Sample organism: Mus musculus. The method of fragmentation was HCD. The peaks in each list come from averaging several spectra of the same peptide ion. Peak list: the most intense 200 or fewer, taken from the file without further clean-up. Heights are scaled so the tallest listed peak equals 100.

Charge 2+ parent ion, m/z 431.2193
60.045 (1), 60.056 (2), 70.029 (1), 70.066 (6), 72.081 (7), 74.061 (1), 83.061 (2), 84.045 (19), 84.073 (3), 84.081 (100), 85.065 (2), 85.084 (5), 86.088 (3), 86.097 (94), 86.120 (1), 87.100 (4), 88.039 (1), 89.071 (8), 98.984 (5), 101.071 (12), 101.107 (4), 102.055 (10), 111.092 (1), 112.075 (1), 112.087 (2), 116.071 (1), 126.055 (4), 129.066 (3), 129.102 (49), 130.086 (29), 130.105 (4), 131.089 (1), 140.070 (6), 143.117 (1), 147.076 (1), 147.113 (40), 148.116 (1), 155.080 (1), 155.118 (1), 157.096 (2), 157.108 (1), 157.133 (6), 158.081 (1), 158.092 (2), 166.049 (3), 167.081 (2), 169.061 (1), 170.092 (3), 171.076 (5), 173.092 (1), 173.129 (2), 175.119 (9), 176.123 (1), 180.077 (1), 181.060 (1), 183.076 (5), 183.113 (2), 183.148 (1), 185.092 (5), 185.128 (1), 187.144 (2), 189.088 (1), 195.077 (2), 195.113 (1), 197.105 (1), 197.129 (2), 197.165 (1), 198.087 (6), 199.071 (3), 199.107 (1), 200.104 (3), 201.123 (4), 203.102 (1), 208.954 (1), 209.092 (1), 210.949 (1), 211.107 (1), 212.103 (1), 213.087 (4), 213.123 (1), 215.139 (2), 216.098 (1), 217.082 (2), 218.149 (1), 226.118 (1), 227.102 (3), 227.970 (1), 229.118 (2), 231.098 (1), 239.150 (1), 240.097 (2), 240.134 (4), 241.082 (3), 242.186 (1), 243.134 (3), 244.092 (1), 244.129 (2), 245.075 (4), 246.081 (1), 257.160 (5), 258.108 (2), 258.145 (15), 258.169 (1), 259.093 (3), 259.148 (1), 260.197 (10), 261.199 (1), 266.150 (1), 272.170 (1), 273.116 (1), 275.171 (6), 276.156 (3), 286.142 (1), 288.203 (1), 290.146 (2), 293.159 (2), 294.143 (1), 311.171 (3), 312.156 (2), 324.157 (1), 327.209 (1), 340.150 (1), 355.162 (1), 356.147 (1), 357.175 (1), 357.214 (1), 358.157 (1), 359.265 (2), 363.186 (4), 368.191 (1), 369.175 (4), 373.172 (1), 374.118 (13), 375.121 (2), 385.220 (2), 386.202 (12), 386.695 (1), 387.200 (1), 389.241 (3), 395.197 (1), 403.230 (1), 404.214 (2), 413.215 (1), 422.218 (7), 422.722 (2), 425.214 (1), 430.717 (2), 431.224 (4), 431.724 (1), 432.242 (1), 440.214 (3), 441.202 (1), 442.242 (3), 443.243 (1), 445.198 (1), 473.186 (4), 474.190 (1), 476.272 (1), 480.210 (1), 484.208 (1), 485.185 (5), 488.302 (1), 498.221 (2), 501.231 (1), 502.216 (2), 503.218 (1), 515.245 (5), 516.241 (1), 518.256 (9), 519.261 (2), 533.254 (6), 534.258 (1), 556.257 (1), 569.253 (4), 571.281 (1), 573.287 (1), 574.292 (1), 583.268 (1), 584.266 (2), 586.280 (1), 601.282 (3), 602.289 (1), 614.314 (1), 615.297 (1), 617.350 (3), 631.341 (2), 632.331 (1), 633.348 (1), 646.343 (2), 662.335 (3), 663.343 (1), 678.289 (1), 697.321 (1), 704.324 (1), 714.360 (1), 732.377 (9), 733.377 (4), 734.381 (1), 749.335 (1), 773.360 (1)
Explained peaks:
y1	147.113
y2	275.171
y3	403.230
y4	518.256
y5	631.341
b2	231.098
y1-H2O	129.102
y1-NH3	130.086
y2-H2O	257.160
y2-NH3	258.145
y3-H2O	385.220
y3-NH3	386.202
y4-NH3	501.231
y5-NH3	614.314
b2-H2O	213.087
b5-H2O	569.253
a1	102.055
a2	203.102
precursor²⁺	431.224
internal-LDQ	357.175
immonium T	74.061
immonium E-H2O	84.045
immonium K-NH3	84.081
immonium L/I	86.097
immonium D	88.039
immonium Q	101.071
immonium K	101.107
immonium K-NH3 M+1	85.084
immonium L/I M+1	87.100
y1-H2O M+1	130.105
y1-NH3 M+1	131.089
y1 M+1	148.116
y2-NH3 M+1	259.148
y3-NH3 M+1	387.200
precursor²⁺ M+1	431.724
y4 M+1	519.261
Peptide matches:
  ETLDQQK	secure, 99%
Monoisotopic mass: 860.4240 Da
Explained intensity: 57%
Bonds covered: 5 of 6
From protein: Coatomer subunit alpha (Copa, Q8CIE6)
Residues: 1076-1082